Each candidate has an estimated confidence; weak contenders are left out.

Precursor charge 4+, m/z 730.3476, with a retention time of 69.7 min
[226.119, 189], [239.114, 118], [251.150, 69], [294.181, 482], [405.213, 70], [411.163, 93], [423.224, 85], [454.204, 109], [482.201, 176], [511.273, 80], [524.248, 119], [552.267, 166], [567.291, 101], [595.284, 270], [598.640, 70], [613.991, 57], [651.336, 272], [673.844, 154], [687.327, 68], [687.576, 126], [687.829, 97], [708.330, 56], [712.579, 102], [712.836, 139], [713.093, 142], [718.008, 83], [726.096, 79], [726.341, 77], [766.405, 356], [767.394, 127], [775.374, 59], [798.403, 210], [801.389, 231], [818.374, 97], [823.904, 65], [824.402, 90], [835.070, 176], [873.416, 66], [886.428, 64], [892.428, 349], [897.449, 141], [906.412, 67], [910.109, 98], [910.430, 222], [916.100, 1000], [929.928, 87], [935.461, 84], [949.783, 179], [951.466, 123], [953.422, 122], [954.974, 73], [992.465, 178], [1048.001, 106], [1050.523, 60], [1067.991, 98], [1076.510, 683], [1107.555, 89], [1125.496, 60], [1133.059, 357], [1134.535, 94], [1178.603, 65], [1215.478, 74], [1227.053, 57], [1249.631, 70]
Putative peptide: ATAGDTHLGGEDFDNRLVNHFVEEFK, probability 0.99
Mods: none
Precursor mass error: -0.6 ppm
Matched intensity: 69%
Bonds covered: 18 of 25
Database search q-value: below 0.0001
Taxon: Homo sapiens
Neutral mass: 2917.361 Da
Ions assigned:
- 294.181: y_2
- 423.224: y_3
- 552.267: y_4
- 651.336: y_5
- 798.403: y_6
- 935.461: y_7
- 766.405: y_12++
- 511.273: y_12+++
- 897.449: y_14++
- 598.640: y_14+++
- 954.974: y_15++
- 1048.001: y_17++
- 1076.510: y_18++
- 718.008: y_18+++
- 1133.059: y_19++
- 801.389: y_20+++
- 835.070: y_21+++
- 873.416: y_22+++
- 892.428: y_23+++
- 916.100: y_24+++
- 687.327: y_24++++
- 949.783: y_25+++
- 1125.496: b_12
- 992.465: b_19++
- 1134.535: b_21++
- 405.213: y_3-H2O
- 1067.991: y_18-NH3++
- 226.119: b_3-H2O
- 726.096: parent-NH3++++
- 239.114: int TH
- 251.150: int HL
- 411.163: int GDTH
- 687.576: y_24++++ isotope
- 687.829: y_24++++ 2nd isotope
- 726.341: parent-NH3++++ isotope

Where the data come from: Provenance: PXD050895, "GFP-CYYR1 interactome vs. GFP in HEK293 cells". The sample was taken from Homo sapiens. Recorded for this sample: strain: HEK293; material: cell lysate; extract: GFP-Trap affinity pull-down. Peptides were produced with trypsin as the protease. For these measurements the instrument was Q Exactive HF-X and fragmentation was done by HCD.